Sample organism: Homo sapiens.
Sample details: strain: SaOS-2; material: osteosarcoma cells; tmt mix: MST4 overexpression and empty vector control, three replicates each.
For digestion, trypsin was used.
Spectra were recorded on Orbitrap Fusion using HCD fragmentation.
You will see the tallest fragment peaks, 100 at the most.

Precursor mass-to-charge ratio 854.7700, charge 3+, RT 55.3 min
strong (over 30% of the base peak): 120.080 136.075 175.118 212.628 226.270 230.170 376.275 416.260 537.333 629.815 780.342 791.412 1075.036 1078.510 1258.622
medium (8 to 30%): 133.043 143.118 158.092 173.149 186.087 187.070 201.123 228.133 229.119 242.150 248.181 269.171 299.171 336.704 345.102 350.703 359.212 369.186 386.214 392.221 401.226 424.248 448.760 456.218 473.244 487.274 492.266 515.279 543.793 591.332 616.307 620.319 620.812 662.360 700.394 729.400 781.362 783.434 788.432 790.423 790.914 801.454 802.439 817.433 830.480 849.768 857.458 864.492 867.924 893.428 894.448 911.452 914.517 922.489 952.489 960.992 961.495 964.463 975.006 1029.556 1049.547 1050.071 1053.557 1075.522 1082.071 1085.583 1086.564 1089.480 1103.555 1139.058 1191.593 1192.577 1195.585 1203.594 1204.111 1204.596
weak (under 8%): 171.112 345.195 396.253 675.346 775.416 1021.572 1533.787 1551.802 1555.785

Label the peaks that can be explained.
y1 +R = 175.118 | y3 +PN = 386.214 | y4 +S = 473.244 | y5 +F = 620.319 | y6 +C[Carbamidomethyl] = 780.342 | y7 +L = 893.428 | y8 +A = 964.463 | y9 +N = 1078.510 | y10 +I = 1191.593 | b1 +[TMT6plex]-H[Carbamidomethyl] = 424.248 | b1²⁺ = 212.628 | b2 +L = 537.333 | b2²⁺ = 269.171 | b3 +Y = 700.394 | b3²⁺ = 350.703 | b4 +T = 801.454 | b4²⁺ = 401.226 | b5 +L = 914.517 | b6 +D = 1029.556 | b6²⁺ = 515.279 | b7 +G = 1086.564 | b7²⁺ = 543.793 | b9 +GD = 1258.622 | b9²⁺ = 629.815 | y1-NH3 = 158.092 | y3-NH3 = 369.186 | y4-NH3 = 456.218 | b4-H2O = 783.434 | b4-H2O²⁺ = 392.221 | b5-H2O²⁺ = 448.760 | b9-H2O²⁺ = 620.812 | b12-H2O²⁺ = 790.914 | b12-NH3²⁺ = 791.412 | a1 = 396.253 | int NA = 186.087 | int LD-CO = 201.123 | int IN = 228.133 | int LD = 229.119 | int INA = 299.171 | int DGGD = 345.102 | Imm-F = 120.080 | Imm-C(cam) = 133.043 | Imm-Y = 136.075 | cleaved tag = 230.170

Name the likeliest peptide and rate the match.
[TMT6plex]-H[Carbamidomethyl]LYTLDGGDIINALC[Carbamidomethyl]FSPNR [probable]

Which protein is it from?
Small ribosomal subunit protein RACK1 (RACK1, P63244), residues 226 to 245.

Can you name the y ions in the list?
y1, y3, y4, y5, y6, y7, y8, y9 and y10.

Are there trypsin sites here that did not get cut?
Missed cleavages: none.